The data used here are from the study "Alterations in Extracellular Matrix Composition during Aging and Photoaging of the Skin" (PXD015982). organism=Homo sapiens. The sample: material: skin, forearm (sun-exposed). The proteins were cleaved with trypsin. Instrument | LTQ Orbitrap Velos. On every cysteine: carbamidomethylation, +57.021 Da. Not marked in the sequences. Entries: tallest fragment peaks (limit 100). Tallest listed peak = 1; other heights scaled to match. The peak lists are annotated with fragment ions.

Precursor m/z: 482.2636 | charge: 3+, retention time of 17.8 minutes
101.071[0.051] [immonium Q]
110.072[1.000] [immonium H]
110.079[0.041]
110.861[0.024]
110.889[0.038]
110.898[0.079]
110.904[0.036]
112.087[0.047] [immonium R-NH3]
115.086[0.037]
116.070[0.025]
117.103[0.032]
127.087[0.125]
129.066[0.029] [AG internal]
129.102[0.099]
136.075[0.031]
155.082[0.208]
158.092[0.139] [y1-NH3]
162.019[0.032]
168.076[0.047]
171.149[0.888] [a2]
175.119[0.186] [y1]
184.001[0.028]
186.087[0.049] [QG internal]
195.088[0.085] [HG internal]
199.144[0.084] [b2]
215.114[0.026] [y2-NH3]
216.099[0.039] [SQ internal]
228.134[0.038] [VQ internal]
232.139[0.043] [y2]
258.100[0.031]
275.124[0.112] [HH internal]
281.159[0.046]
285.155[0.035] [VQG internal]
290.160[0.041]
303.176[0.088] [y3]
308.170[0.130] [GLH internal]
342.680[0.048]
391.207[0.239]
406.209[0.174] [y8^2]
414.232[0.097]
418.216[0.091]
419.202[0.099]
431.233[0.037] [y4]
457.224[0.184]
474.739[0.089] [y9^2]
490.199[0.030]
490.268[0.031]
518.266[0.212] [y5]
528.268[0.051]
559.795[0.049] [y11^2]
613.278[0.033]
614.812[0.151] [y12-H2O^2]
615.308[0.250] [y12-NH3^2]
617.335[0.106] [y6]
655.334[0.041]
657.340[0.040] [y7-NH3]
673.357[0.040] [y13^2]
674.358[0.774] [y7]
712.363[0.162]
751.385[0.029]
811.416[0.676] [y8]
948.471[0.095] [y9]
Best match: VVQGLHHGVSQAGR
P(correct): 99%
Other candidates: none found
Theoretical neutral mass: 1443.7695 Da
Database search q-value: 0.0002
Neutral mass: 1443.769 Da
Order not shown by the fragments: G4-L5